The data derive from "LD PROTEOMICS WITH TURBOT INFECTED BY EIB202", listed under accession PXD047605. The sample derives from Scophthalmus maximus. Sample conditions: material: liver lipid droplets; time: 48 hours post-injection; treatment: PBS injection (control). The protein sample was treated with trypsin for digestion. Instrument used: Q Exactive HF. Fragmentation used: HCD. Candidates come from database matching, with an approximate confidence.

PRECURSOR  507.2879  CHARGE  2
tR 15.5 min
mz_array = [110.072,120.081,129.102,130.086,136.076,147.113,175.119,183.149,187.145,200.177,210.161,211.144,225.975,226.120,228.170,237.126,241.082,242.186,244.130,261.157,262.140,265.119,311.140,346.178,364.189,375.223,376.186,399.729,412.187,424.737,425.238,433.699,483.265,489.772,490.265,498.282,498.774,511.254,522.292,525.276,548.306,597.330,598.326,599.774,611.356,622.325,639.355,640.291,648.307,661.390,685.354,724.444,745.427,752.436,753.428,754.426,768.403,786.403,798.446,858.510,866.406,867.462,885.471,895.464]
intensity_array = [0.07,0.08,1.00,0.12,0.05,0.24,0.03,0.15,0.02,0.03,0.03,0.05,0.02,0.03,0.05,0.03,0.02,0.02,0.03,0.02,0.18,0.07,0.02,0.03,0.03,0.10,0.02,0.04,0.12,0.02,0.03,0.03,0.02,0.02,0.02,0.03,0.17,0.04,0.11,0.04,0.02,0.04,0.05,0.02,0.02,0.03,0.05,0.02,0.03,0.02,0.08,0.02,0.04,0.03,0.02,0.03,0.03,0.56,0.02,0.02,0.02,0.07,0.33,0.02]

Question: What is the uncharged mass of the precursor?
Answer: In daltons, 1012.561, from (m/z − 1.00728) × 2.

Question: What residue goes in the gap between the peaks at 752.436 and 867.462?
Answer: Observed 115.026, residue mass 115.027, matched to aspartate (D).

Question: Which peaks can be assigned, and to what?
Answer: 120.08 (F immonium), 129.10 (y(1)-H2O), 130.09 (y(1)-NH3), 136.08 (Y immonium), 147.11 (y(1)), 200.18 (a(2)), 210.16 (b(2)-H2O), 211.14 (b(2)-NH3), 228.17 (b(2)), 244.13 (y(2)-H2O), 262.14 (y(2)), 265.12 (int(TY)), 311.14 (int(YF)), 346.18 (int(VTY-H2O)), 364.19 (int(VTY)), 375.22 (y(3)), 376.19 (int(FID)), 412.19 (int(TYF)), 498.28 (parent-H2O++), 498.77 (parent-NH3++), 511.25 (int(VTYF)), 522.29 (y(4)), 611.36 (a(5)), 622.33 (b(5)-NH3), 639.36 (b(5)), 685.35 (y(5)), 724.44 (a(6)), 752.44 (b(6)), 786.40 (y(6)), 867.46 (b(7)), 885.47 (y(7))

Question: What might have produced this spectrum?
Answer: KVTYFIDK, near certain, 99%